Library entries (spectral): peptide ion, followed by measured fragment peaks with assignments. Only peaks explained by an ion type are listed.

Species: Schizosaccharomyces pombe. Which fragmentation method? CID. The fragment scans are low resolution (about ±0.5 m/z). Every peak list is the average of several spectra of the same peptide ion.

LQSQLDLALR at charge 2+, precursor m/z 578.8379
peak 225.20 / 3 <b2-NH3>, peak 242.20 / 10 <b2>, peak 288.30 / 4 <y2>, peak 359.20 / 4 <y3>, peak 472.40 / 7 <y4>,
peak 569.70 / 100 <precursor-H2O²⁺>, peak 587.40 / 4 <y5>, peak 685.40 / 5 <b6>, peak 700.40 / 10 <y6>, peak 701.40 / 2 <y6 iso1>,
peak 798.50 / 2 <b7>, peak 828.40 / 6 <y7>, peak 897.50 / 5 <y8-H2O>, peak 915.50 / 73 <y8>, peak 916.50 / 16 <y8 iso1>,
peak 982.60 / 4 <b9>
Estimated confidence: 99%

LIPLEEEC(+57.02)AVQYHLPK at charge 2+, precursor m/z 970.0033
peak 357.20 / 6 <y3>, peak 494.40 / 3 <y4>, peak 657.40 / 11 <y5>, peak 658.30 / 4 <y5 iso1>, peak 767.20 / 3 <y6-H2O>,
peak 785.50 / 12 <y6>, peak 786.40 / 4 <y6 iso1>, peak 856.90 / 100 <y14²⁺>, peak 884.40 / 6 <y7>, peak 1115.60 / 7 <y9>,
peak 1154.30 / 4 <b10>, peak 1244.50 / 7 <y10>, peak 1245.40 / 5 <y10 iso1>, peak 1282.40 / 4 <b11>, peak 1356.50 / 8 <y11-NH3>,
peak 1357.40 / 2 <y11-NH3 iso1>, peak 1373.50 / 7 <y11>, peak 1374.40 / 3 <y11 iso1>, peak 1582.60 / 9 <b13>, peak 1583.50 / 5 <b13 iso1>,
peak 1695.40 / 18 <b14 or y14-NH3>, peak 1712.70 / 5 <y14>
Estimated confidence: 99%

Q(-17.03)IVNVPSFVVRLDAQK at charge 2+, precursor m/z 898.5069
peak 324.30 / 3 <b3>, peak 438.30 / 7 <b4>, peak 439.30 / 2 <b4 iso1>, peak 509.30 / 2 <a5>, peak 537.30 / 18 <b5>,
peak 538.30 / 5 <b5 iso1>, peak 630.60 / 24 <y11²⁺>, peak 680.10 / 4 <y12²⁺>, peak 730.50 / 9 <y6>, peak 731.60 / 3 <y6 iso1>,
peak 737.20 / 4 <y13²⁺>, peak 786.60 / 3 <y14²⁺>, peak 829.60 / 7 <y7>, peak 830.60 / 3 <y7 iso1>, peak 928.60 / 7 <y8>,
peak 929.60 / 3 <y8 iso1>, peak 1075.70 / 5 <y9>, peak 1076.60 / 2 <y9 iso1>, peak 1162.70 / 5 <y10>, peak 1163.70 / 2 <y10 iso1>,
peak 1222.80 / 3 <b11>, peak 1223.80 / 2 <b11 iso1>, peak 1241.60 / 9 <y11-H2O>, peak 1242.70 / 12 <y11-NH3>, peak 1243.70 / 4 <y11-NH3 iso1>,
peak 1259.70 / 100 <y11>, peak 1260.70 / 56 <y11 iso1>, peak 1335.80 / 2 <b12>, peak 1358.80 / 2 <y12>, peak 1450.80 / 13 <b13>,
peak 1451.80 / 9 <b13 iso1>, peak 1521.80 / 4 <b14>, peak 1522.90 / 3 <b14 iso1>, peak 1649.90 / 6 <b15>, peak 1650.90 / 4 <b15 iso1>,
peak 1668.00 / 2 <y15-NH3>
Estimated confidence: 99%

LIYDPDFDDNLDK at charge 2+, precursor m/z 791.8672
peak 227.10 / 3 <b2>, peak 390.30 / 3 <b3>, peak 505.30 / 13 <b4>, peak 539.90 / 26 <y9²⁺>, peak 604.40 / 4 <y5>,
peak 678.90 / 23 <y11²⁺>, peak 719.50 / 8 <y6>, peak 720.50 / 3 <y6 iso1>, peak 866.50 / 11 <y7>, peak 979.50 / 3 <b8>,
peak 981.60 / 4 <y8>, peak 1078.30 / 100 <y9>, peak 1079.50 / 9 <y9 iso1>, peak 1193.50 / 25 <y10>, peak 1194.50 / 8 <y10 iso1>,
peak 1321.70 / 3 <b11>, peak 1356.50 / 61 <y11>, peak 1357.70 / 15 <y11 iso1>
Estimated confidence: 99%

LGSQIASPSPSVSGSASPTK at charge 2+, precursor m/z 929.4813
peak 345.20 / 6 <y3>, peak 368.20 / 3 <b4-H2O>, peak 471.20 / 3 <a5>, peak 481.30 / 5 <b5-H2O>, peak 499.10 / 6 <b5>,
peak 500.30 / 2 <b5 iso1>, peak 552.50 / 8 <b6-H2O>, peak 570.40 / 7 <b6>, peak 639.40 / 10 <b7-H2O>, peak 647.40 / 4 <y7>,
peak 734.40 / 12 <y8>, peak 823.50 / 7 <b9-H2O>, peak 841.60 / 6 <b9>, peak 1017.60 / 20 <y11>, peak 1124.60 / 12 <b12>,
peak 1201.60 / 100 <y13>, peak 1202.50 / 45 <y13 iso1>, peak 1270.50 / 4 <y14-H2O>, peak 1288.60 / 55 <y14>, peak 1289.70 / 26 <y14 iso1>,
peak 1342.60 / 4 <y15-NH3>, peak 1359.60 / 35 <y15>, peak 1360.60 / 20 <y15 iso1>, peak 1472.70 / 11 <y16>, peak 1513.60 / 7 <b17>
Estimated confidence: 99%

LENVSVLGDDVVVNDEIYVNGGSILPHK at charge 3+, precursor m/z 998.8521
peak 381.30 / 3 <y3>, peak 456.30 / 3 <b4>, peak 494.40 / 4 <y4>, peak 525.30 / 2 <b5-H2O>, peak 607.30 / 3 <y5>,
peak 624.30 / 8 <b6-H2O>, peak 642.30 / 5 <b6>, peak 737.40 / 9 <b7-H2O>, peak 738.40 / 9 <b7-NH3>, peak 739.40 / 2 <b7-NH3 iso1>,
peak 755.40 / 8 <b7>, peak 756.40 / 2 <b7 iso1>, peak 808.40 / 3 <y8>, peak 812.50 / 2 <b8>, peak 828.40 / 4 <y15²⁺>,
peak 878.20 / 6 <y16²⁺>, peak 922.50 / 4 <y9>, peak 923.50 / 3 <y9 iso1>, peak 976.90 / 26 <y18²⁺>, peak 1021.50 / 2 <y10>,
peak 1034.70 / 5 <y19²⁺>, peak 1092.20 / 16 <y20²⁺>, peak 1120.80 / 100 <y21²⁺>, peak 1141.50 / 2 <b11>, peak 1177.40 / 99 <y22²⁺>,
peak 1184.60 / 3 <y11>, peak 1226.90 / 18 <y23²⁺>, peak 1240.60 / 2 <b12>, peak 1270.40 / 52 <y24²⁺>, peak 1319.90 / 6 <y25²⁺>,
peak 1339.60 / 2 <b13>, peak 1376.90 / 7 <y26²⁺>, peak 1426.80 / 2 <y13>
Estimated confidence: 99%